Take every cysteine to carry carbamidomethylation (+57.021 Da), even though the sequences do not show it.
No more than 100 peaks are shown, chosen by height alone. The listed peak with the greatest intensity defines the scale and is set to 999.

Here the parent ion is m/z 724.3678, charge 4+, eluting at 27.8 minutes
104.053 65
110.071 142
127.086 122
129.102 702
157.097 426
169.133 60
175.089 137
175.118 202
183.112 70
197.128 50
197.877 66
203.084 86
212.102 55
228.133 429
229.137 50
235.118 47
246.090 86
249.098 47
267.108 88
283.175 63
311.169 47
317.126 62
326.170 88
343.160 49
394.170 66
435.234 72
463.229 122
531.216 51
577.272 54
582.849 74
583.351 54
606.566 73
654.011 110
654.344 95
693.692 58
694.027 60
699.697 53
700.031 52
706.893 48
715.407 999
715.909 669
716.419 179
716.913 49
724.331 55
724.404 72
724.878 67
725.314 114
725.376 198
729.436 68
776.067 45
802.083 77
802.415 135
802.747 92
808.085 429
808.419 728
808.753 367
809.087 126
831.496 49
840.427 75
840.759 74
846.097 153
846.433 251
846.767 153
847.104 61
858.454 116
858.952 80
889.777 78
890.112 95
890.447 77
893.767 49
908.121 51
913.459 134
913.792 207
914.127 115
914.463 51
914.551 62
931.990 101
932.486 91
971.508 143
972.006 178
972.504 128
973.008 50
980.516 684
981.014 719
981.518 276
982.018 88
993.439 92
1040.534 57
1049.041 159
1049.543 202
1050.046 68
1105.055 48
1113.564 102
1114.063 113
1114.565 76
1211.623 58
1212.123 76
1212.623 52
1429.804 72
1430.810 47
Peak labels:
mz,ion
175.118,y1
729.436,y6
914.551,y8
582.849,y10^2+
1429.804,y12
715.407,y12^2+
858.454,y16^2+
931.990,y17^2+
980.516,y18^2+
654.011,y18^3+
1049.041,y19^2+
699.697,y19^3+
1113.564,y20^2+
1211.623,y22^2+
808.085,y22^3+
846.097,y23^3+
889.777,y24^3+
913.459,y25^3+
157.097,b2
228.133,b3
706.893,y12-17^2+
971.508,y18-18^2+
1040.534,y19-17^2+
1105.055,y20-17^2+
129.102,a2
169.133,PV-28 internal
175.089,AM-28 internal
197.128,PV internal
203.084,AM internal
212.102,NP internal
235.118,HP internal
246.090,MN internal
249.098,EH-18 internal
267.108,EH internal
283.175,GKP internal
311.169,NPV internal
317.126,AMN internal
326.170,PVE internal
463.229,PVEH internal
531.216,PFGGGN[Deamidated] internal
104.053,imm(M)
110.071,imm(H)
229.137,b3 iso1
583.351,y10^2+ iso1
654.344,y18^3+ iso1
700.031,y19^3+ iso1
715.909,y12^2+ iso1
808.419,y22^3+ iso1
808.753,y22^3+ iso2
809.087,y22^3+ iso3
846.433,y23^3+ iso1
846.767,y23^3+ iso2
847.104,y23^3+ iso3
858.952,y16^2+ iso1
890.112,y24^3+ iso1
890.447,y24^3+ iso2
913.792,y25^3+ iso1
914.127,y25^3+ iso2
914.463,y25^3+ iso3
932.486,y17^2+ iso1
972.006,y18-18^2+ iso1
972.504,y18-18^2+ iso2
973.008,y18-18^2+ iso3
981.014,y18^2+ iso1
981.518,y18^2+ iso2
982.018,y18^2+ iso3
1049.543,y19^2+ iso1
1050.046,y19^2+ iso2
1114.063,y20^2+ iso1
1114.565,y20^2+ iso2
1212.123,y22^2+ iso1
1212.623,y22^2+ iso2
1430.810,y12 iso1
Call: GVAMNPVEHPFGGGN[Deamidated]HQHIGKPSTIRR, 0.99
Chemical formula: C125H196N42O36S | Monoisotopic mass: 2893.4518 Da | Precursor mass error: -3.4 ppm | Backbone bonds with an ion: 14 of 26 | Neutral mass: 2893.442 Da | Order taken from the database: G1-V2, P6-V7, G12-N15, H16-Q17, H18-I19, G20-K21, P22-R26

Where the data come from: Organism of origin: Homo sapiens. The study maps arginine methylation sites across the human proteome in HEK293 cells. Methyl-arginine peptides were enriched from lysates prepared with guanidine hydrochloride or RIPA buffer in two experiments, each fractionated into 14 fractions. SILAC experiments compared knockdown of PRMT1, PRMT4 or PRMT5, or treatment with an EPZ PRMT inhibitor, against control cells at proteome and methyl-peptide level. Sample details: strain: HEK293; material: cells; extract: total proteome; method: SILAC labelling; fraction: 09. Peptides were generated by digestion with trypsin. Fragmentation used: HCD.